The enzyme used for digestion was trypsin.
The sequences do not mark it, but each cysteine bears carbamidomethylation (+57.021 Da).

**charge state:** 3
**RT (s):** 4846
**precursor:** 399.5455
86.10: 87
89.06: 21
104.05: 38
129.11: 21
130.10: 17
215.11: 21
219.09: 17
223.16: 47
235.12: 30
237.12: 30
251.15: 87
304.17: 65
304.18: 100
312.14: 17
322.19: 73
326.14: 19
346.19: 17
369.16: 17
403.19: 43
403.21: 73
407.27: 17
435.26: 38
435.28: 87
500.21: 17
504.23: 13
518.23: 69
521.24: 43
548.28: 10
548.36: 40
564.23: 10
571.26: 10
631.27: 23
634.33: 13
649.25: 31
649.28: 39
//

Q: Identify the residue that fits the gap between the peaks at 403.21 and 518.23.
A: The gap amounts to 115.02; the matching residue is aspartate (D) at residue mass 115.03.

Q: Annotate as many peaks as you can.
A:
- y3, 346.19
- y4, 403.21
- y5, 518.23
- y6, 649.28
- b2, 251.15
- b3, 322.19
- b4, 435.28
- b5, 548.36
- y2-17, 215.11
- y5-18, 500.21
- y6-18, 631.27
- b3-18, 304.18
- a2, 223.16
- immonium M, 104.05

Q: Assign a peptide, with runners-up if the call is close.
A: HLAIIMDGNGR
Confidence: 0.99
Other candidates: none found

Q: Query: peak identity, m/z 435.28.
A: It is b4 at m/z 435.28: the first 4 residues (HLAI), charge 1+.

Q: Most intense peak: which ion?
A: The ion b3-18 accounts for m/z 304.18: the first 3 residues (HLA), charge 1+ after loss of water.

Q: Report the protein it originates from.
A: Isoprenyl transferase (uppS, P55984, Helicobacter pylori), residues 7 to 17.

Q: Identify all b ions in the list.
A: b2, b3, b4 and b5.